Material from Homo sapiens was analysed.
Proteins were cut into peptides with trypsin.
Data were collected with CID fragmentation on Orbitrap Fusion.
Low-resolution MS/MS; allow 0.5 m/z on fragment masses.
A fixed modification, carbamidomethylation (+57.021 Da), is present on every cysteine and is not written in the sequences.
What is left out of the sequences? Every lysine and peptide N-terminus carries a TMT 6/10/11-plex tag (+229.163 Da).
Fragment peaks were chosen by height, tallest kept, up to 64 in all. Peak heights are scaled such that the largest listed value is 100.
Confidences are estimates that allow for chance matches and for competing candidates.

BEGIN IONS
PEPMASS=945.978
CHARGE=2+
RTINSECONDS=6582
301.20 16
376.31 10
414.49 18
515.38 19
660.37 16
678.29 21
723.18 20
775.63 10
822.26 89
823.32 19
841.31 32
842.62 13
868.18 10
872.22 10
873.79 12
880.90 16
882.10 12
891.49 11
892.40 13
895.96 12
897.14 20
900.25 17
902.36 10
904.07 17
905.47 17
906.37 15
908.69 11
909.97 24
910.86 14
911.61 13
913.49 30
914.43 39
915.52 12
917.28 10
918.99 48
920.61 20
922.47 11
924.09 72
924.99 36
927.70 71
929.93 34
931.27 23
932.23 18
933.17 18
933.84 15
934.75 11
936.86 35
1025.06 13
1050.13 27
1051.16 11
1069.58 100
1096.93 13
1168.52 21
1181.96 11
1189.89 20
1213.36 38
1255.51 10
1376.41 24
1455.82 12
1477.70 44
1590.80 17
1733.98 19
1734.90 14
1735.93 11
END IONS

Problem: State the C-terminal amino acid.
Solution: R (arginine).

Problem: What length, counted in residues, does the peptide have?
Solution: It has 14 residues.

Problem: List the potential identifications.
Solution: AITYYLDVSAECTR
Posterior probability: 99%
Other contenders: -

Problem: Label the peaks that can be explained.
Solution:
  723.18 y6
  822.26 y7 +V
  1050.13 y9 +LD
  1213.36 y10 +Y
  1376.41 y11 +Y
  1477.70 y12 +T
  1590.80 y13 +I
  301.20 b1 +A
  515.38 b3 +IT
  678.29 b4 +Y
  841.31 b5 +Y
  1069.58 b7 +LD
  1168.52 b8 +V
  1255.51 b9 +S
  1455.82 b11 +AE
  660.37 b4-H2O
  936.86 prec-H2O++
  1051.16 y9 13C

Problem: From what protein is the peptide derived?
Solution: E3 ubiquitin-protein ligase HECTD1 (HECTD1, Q9ULT8), residues 77 to 90.